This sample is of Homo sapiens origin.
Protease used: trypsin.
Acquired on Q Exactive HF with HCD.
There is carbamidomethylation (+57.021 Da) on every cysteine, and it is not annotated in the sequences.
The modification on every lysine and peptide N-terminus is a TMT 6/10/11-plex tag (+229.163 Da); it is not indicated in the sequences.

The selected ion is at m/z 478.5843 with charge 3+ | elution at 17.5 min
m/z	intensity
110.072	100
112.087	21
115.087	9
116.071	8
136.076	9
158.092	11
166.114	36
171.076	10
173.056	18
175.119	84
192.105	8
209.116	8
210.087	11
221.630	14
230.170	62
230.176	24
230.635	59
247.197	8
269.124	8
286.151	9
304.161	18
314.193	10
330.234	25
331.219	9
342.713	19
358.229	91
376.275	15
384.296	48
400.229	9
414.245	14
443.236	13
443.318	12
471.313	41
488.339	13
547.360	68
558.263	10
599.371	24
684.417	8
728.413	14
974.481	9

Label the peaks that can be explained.
112.087 = Imm-R-NH3 | 158.092 = y1-NH3+ | 166.114 = y2++ | 175.119 = y1+ | 221.630 = y3-H2O++ | 230.170 = whole tag | 230.635 = y3++ | 286.151 = internal ER | 314.193 = y2-NH3+ | 330.234 = a1+ | 331.219 = y2+ | 358.229 = b1+ | 443.236 = y3-NH3+ | 443.318 = a2+ | 471.313 = b2+ | 558.263 = y4-NH3+ | 599.371 = b3+ | 728.413 = b4+ | 974.481 = b6+

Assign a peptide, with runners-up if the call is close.
#1 QLQEMDERR (99%)

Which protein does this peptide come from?
Formin-binding protein 1-like (FNBP1L, Q5T0N5), residues 214 to 222.